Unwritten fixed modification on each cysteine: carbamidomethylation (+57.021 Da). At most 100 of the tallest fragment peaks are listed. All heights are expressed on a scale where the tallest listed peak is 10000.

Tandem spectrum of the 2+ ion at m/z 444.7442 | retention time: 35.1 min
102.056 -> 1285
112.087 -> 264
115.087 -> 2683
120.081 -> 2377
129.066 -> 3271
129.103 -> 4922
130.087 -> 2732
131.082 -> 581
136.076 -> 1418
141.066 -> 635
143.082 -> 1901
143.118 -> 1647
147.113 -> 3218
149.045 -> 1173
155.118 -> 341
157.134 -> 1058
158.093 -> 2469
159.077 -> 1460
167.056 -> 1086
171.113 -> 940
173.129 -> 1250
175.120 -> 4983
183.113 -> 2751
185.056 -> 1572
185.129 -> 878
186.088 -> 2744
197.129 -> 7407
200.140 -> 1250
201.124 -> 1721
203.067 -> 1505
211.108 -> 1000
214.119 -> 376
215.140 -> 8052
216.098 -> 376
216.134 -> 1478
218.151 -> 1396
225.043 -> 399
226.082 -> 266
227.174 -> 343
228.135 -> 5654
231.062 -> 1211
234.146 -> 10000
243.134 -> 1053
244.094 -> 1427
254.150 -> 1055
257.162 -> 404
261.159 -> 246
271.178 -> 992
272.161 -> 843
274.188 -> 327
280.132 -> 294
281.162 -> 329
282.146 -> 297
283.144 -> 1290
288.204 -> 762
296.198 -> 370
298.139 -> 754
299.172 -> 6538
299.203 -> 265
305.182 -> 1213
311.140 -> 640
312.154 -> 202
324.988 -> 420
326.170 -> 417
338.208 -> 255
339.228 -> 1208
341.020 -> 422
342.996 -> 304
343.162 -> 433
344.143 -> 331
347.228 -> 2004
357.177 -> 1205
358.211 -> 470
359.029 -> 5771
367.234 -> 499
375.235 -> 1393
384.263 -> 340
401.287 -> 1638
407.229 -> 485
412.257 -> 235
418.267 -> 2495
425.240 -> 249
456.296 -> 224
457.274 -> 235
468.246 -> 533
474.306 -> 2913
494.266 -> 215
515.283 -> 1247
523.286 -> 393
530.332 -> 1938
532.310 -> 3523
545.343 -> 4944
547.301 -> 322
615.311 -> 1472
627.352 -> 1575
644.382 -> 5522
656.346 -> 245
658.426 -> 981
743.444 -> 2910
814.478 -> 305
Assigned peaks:
- y1, 175.120
- y2, 274.188
- y3, 375.235
- y4, 474.306
- y5, 545.343
- y6, 658.426
- b2, 231.062
- b3, 344.143
- y1-NH3, 158.093
- y2-NH3, 257.162
- y3-NH3, 358.211
- y4-H2O, 456.296
- y4-NH3, 457.274
- a2, 203.067
- Imm-R-NH3, 112.087
Plausible peptides:
1) DDLAVTVR (prob. 90%)
Modified residues: none | Intensity explained: 14% | Bond coverage: 6 of 7 | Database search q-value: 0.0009 | Source protein: Alpha-1,4 glucan phosphorylase (HMPREF9195_00355, A0AA87NN68) | Position in protein: 175-182 | Order taken from the database: none
Likely interfering peptide: TGIFYASK, charge 2, m/z 443.74; its peaks: y1 147.113, b2 159.077, y2 234.146, b3 272.161, y3 305.182, y4 468.246, y5 615.311

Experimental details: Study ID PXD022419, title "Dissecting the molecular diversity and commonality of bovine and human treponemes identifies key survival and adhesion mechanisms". Recorded for this sample: material: cell pellet. Digest: trypsin. Recorded on Q Exactive.